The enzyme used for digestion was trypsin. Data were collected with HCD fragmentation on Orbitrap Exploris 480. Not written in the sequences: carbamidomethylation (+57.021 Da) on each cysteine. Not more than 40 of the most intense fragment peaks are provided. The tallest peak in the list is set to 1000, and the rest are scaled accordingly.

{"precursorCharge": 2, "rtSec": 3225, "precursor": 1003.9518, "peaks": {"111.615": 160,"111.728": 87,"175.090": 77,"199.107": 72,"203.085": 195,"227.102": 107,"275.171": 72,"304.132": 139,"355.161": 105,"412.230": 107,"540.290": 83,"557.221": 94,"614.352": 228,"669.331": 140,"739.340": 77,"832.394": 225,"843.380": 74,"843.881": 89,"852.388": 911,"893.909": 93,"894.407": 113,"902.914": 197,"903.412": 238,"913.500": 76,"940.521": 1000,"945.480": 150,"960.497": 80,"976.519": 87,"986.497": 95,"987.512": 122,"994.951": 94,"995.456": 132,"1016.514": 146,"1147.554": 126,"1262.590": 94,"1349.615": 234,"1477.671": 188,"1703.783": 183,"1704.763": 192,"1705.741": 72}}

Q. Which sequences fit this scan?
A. MATPEGASDMALYEQHQK
Confidence: 0.99
Close rivals: none in contention

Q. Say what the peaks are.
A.
mz,ion
175.090,a2
199.107,int TP
203.085,b2
227.102,int PE
275.171,y2
304.132,b3
355.161,int PEGA
412.230,y3
540.290,y4
557.221,int PEGASD
669.331,y5
739.340,y13++
832.394,y6
843.380,y15-H2O++
843.881,y15-NH3++
852.388,y15++
893.909,y16-H2O++
894.407,y16-H2O++ isotope
902.914,y16++
903.412,y16++ isotope
945.480,y7
994.951,precursor-H2O++
995.456,precursor-H2O++ isotope
1016.514,y8
1147.554,y9
1262.590,y10
1349.615,y11
1477.671,y13
1703.783,y15

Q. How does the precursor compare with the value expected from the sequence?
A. The computed m/z is 1003.9510; the error is therefore +0.8 ppm.